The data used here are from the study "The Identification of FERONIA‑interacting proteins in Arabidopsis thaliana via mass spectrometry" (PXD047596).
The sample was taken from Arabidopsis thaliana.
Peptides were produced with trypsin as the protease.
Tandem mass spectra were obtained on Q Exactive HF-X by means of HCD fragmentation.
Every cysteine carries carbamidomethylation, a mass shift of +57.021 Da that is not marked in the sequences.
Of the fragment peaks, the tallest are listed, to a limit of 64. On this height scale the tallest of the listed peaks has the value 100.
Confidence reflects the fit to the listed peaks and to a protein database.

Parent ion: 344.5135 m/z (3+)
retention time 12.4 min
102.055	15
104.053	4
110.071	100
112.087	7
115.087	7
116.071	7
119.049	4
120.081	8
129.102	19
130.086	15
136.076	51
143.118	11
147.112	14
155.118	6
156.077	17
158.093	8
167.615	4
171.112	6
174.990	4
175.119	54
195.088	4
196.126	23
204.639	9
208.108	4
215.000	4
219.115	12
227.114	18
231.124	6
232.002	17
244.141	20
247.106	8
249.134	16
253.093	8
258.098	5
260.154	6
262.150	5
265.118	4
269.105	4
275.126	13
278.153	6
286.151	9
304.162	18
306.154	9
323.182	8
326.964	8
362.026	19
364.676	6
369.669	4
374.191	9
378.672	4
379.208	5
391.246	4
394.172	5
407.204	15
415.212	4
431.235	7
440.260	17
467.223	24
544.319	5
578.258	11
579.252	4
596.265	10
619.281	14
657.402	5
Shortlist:
#1 KHGIEYER (prob. 98%)
Modified residues: none
Chemical formula: C45H70N14O14
Calculated mass: 1030.5196 Da
Intensity explained: 46%
Bonds covered: 5 of 7
Neutral mass: 1030.519 Da
Annotated peaks: {"175.119": "y1+", "304.162": "y2+", "467.223": "y3+", "596.265": "y4+", "323.182": "b3+", "158.093": "y1-NH3+", "286.151": "y2-H2O+", "578.258": "y4-H2O+", "249.134": "b2-NH3+", "306.154": "b3-NH3+", "143.118": "int(GI-CO)", "171.112": "int(GI)", "195.088": "int(HG)", "102.055": "imm. E", "110.071": "imm. H", "112.087": "imm. R-NH3", "136.076": "imm. Y"}